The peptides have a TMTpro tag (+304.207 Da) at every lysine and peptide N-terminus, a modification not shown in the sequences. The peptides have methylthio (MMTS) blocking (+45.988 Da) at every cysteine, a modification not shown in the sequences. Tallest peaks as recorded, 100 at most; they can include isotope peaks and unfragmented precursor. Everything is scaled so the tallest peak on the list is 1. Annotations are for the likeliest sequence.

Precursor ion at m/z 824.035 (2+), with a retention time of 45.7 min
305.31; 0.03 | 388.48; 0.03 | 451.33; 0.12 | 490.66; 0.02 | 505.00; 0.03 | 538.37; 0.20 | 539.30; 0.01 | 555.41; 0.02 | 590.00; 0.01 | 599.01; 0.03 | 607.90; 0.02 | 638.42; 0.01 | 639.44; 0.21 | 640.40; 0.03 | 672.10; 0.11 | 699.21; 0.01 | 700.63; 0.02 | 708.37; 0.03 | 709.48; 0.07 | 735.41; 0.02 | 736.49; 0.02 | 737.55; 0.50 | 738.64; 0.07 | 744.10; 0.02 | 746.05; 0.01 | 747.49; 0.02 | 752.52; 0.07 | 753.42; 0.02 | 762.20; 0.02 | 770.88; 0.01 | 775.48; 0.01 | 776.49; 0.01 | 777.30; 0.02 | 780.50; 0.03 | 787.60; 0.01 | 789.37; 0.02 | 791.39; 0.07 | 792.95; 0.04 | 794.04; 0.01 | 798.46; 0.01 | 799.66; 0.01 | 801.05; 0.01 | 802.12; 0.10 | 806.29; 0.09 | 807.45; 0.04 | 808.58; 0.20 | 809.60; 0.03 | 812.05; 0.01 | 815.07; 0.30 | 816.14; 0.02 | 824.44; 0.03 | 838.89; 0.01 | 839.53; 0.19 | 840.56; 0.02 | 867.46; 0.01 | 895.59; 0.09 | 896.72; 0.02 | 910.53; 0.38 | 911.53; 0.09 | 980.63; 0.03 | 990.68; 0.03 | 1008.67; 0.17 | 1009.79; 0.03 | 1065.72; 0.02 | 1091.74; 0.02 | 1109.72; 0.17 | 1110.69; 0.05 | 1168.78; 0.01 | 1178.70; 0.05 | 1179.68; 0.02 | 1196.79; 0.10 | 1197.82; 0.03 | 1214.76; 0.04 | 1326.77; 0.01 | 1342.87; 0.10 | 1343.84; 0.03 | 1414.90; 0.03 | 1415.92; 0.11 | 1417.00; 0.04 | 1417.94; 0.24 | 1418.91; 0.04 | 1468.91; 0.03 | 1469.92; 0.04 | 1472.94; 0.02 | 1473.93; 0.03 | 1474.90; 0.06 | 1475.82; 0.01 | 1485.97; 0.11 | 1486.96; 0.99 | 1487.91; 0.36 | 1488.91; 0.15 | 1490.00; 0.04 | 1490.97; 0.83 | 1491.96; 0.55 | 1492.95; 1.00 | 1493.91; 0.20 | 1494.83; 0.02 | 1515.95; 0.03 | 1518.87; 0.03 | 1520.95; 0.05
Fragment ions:
y1	451.33
y2	538.37
y2 isotope	539.30
y3	639.44
y3 isotope	640.40
a1	709.48
b1	737.55
b1 isotope	738.64
y4	752.52
y4 isotope	753.42
a2	780.50
b2	808.58
b2 isotope	809.60
precursor-H2O(2+)	815.07
y5	839.53
y5 isotope	840.56
b3	895.59
b3 isotope	896.72
y6	910.53
y6 isotope	911.53
b4-H2O	990.68
b4	1008.67
b4 isotope	1009.79
b5	1109.72
b5 isotope	1110.69
b6-H2O	1178.70
b6	1196.79
b6 isotope	1197.82
Top candidate: KASLTSK - low; else KASITSK - low
I/L variants: identical fragment masses.
Measured neutral mass: 1646.055 Da

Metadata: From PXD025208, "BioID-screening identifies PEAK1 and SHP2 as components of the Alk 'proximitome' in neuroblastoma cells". Sample species: Homo sapiens. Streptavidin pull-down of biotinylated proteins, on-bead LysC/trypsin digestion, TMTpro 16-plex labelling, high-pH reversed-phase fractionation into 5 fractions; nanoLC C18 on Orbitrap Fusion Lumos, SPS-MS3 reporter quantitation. Sample conditions: strain: neuroblastoma cell line expressing inducible ALK-BirA*; material: cells; extract: streptavidin pull-down of biotinylated proteins. Digestion enzyme: trypsin. Setup: Orbitrap Fusion Lumos, CID. Fragment m/z values are accurate only to about 0.5.